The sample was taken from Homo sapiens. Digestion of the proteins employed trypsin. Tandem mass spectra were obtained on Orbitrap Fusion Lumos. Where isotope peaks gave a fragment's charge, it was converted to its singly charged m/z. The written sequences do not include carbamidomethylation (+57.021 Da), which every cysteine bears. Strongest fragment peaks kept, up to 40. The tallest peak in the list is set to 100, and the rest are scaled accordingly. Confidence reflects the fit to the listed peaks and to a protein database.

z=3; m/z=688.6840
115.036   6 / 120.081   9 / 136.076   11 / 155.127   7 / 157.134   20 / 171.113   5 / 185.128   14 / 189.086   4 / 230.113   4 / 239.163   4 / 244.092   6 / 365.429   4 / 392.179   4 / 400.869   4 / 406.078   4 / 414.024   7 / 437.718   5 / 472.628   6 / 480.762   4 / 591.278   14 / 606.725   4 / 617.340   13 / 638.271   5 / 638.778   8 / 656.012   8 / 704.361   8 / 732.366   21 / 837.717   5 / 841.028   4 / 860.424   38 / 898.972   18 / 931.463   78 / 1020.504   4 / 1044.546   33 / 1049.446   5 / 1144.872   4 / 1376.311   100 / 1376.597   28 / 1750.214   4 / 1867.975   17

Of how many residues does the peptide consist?
It has 18 residues.

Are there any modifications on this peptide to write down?
Yes. On the peptide: a heavy SILAC label on K18.

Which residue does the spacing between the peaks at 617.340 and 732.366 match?
A gap of 115.026 fits aspartate (D), residue mass 115.027.

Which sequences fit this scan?
AIQDYLSTQLAQDSEFVK(+8) [high]

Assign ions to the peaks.
155.127 = y1, 617.340 = y5, 732.366 = y6, 860.424 = y7, 931.463 = y8, 1044.546 = y9, 185.128 = b2, 591.278 = b5, 704.361 = b6, 1020.504 = b9, 157.134 = a2, 189.086 = int(ST), 230.113 = int(TQ), 244.092 = int(QD), 392.179 = int(DYL), 120.081 = imm F, 136.076 = imm Y

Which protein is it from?
Phosphatidylinositol 3,4,5-trisphosphate 5-phosphatase 1 (INPP5D, Q92835), residues 183 to 200.

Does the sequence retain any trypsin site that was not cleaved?
Zero.